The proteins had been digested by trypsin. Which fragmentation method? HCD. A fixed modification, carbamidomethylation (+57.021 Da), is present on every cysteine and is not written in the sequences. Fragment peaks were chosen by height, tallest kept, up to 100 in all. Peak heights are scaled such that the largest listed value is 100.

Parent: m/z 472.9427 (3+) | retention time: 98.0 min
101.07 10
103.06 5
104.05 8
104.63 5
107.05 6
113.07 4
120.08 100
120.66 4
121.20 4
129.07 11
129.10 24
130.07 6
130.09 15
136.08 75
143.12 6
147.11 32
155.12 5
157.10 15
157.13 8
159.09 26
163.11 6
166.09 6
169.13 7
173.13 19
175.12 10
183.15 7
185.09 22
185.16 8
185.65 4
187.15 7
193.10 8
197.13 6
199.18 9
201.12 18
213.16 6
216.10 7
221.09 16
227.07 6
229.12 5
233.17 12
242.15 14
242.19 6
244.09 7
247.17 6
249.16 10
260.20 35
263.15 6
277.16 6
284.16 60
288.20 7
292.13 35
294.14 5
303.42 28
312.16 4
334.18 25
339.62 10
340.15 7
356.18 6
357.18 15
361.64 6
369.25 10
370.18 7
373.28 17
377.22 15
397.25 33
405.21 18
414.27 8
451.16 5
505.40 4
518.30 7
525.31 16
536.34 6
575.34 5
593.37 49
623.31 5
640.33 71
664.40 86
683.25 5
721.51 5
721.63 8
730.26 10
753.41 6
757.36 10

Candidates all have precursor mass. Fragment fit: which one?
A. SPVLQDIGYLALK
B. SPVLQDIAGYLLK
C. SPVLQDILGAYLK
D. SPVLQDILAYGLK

The answer is B, SPVLQDIAGYLLK.

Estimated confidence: 99%
Interpreted peaks: 664.40 -> y6, 136.08 -> Imm-Y, 640.33 -> b6, 284.16 -> b3, 593.37 -> y5, 260.20 -> y2, 292.13 -> AGY internal, 397.25 -> b4, 147.11 -> y1, 334.18 -> GYL internal, 129.10 -> y1-H2O, 185.09 -> b2, 405.21 -> IAGY internal, 201.12 -> DI-CO internal, 373.28 -> y3, 525.31 -> b5, 221.09 -> GY internal, 130.09 -> y1-NH3, 357.18 -> LQD internal, 157.10 -> a2, 242.15 -> LQ internal, 129.07 -> AG internal, 249.16 -> YL-CO internal, 369.25 -> a4, 101.07 -> Imm-Q, 193.10 -> GY-CO internal, 185.16 -> VL-CO internal, 216.10 -> QD-CO internal, 187.15 -> y3++, 169.13 -> PV-CO internal, 244.09 -> QD internal, 197.13 -> PV internal, 213.16 -> VL internal, 277.16 -> YL internal, 536.34 -> y4, 242.19 -> y2-H2O, 753.41 -> b7, 229.12 -> DI internal, 623.31 -> b6-NH3